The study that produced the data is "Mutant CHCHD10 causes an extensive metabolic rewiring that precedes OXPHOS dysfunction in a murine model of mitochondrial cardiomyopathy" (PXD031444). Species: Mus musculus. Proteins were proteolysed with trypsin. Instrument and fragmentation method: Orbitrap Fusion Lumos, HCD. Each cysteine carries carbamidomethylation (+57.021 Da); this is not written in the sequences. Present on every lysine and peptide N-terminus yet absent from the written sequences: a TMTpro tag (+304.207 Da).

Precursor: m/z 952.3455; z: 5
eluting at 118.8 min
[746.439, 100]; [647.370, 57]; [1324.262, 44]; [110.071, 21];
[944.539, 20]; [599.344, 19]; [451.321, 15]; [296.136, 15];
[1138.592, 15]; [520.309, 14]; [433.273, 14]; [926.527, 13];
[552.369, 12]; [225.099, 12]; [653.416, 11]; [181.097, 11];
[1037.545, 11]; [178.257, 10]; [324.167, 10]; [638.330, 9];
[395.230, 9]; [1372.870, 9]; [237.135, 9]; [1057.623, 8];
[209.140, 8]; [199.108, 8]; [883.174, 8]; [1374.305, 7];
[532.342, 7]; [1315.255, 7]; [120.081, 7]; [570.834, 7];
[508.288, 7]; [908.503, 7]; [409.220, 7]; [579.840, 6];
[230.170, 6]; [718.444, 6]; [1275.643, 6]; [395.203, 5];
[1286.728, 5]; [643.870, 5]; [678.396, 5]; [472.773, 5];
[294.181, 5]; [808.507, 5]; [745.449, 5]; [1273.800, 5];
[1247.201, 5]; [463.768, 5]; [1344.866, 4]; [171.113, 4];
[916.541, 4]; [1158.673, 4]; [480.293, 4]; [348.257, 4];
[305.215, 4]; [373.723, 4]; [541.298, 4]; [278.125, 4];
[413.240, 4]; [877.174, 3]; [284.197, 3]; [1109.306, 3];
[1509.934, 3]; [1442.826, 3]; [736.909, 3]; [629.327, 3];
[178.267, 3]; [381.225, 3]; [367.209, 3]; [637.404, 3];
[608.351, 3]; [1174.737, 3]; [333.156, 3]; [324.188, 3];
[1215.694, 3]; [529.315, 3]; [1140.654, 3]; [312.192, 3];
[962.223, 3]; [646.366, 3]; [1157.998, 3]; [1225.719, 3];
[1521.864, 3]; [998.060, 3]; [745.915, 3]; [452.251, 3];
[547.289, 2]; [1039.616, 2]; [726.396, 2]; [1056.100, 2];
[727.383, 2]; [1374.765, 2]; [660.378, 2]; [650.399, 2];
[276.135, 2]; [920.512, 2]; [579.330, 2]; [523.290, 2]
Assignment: QVDVPTLTGAFGILASHVPTLQVLRPGLVVVHTEDGT[-18.0106]TTK
Probability correct: 25%
Alternatives: QVDVPTLTGAFGILASHVPTLQVLRPGLVVVHTED[-18.0106]GTTTK - 15%
Positional isomers that this scan does not fully resolve.
Assigned peaks (best match):
110.07: imm(H)
120.08: imm(F)
171.11: int(GI)
181.10: int(PT-18)
199.11: int(PT)
209.14: int(HV-28)
225.10: int(SH)
237.14: int(HV)
276.14: int(GAF)
278.13: int(ASH-18)
284.20: int(GIL)
294.18: int(PTL-18)
296.14: int(ASH)
305.22: tag ion
312.19: int(PTL)
324.17: int(SHV)
333.16: int(GAFG)
395.20: int(ASHV)
409.22: int(LASH)
413.24: int(PTLT)
433.27: b1
451.32: y1
532.34: b2
541.30: int(PTLTGA)
552.37: y2
629.33: y9-18(2+)
638.33: y9(2+)
647.37: b3
653.42: y3
718.44: y4-18
746.44: b4
883.17: y22(3+)
908.50: y6
916.54: a6
920.51: y15(2+)
926.53: b6-18
944.54: b6
1037.55: y7
1039.62: b7-18
1056.10: b18(2+)
1057.62: b7
1138.59: y8
1140.65: b8-18
1158.00: y30(3+)
1158.67: b8
1215.69: b9
1275.64: y9
1286.73: b10
1315.26: y22-18(2+)
1324.26: y22(2+)